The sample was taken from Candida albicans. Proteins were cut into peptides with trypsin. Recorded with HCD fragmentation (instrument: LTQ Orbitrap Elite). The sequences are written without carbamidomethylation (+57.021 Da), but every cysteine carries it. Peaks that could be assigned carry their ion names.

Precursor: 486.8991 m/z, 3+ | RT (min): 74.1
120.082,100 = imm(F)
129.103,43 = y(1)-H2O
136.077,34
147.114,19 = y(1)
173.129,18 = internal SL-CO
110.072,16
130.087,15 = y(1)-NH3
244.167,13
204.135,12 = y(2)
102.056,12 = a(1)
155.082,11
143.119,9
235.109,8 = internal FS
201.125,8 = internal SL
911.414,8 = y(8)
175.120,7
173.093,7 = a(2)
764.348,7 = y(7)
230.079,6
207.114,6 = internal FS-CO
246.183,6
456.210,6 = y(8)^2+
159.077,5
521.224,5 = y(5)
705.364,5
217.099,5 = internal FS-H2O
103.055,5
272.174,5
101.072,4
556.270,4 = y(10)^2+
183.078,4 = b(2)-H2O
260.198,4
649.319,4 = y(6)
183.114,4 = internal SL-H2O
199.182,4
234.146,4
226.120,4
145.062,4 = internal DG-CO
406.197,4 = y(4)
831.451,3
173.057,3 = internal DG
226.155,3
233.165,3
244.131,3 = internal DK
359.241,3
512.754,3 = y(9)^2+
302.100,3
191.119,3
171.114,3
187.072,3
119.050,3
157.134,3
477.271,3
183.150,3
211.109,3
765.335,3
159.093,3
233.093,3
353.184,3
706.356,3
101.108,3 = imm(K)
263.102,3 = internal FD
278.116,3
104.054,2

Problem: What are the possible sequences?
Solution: EAFSLFDKDSDGK (confident)

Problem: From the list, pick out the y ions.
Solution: y1, y2, y4, y5, y6, y7, y8, y9 and y10.

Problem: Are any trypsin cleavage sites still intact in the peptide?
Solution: n = 1; after K8.

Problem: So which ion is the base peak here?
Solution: m/z 120.082 is identified as imm(F), representing the immonium ion of phenylalanine.

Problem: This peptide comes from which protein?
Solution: Calmodulin (CMD1, P23286), residues 15 to 27.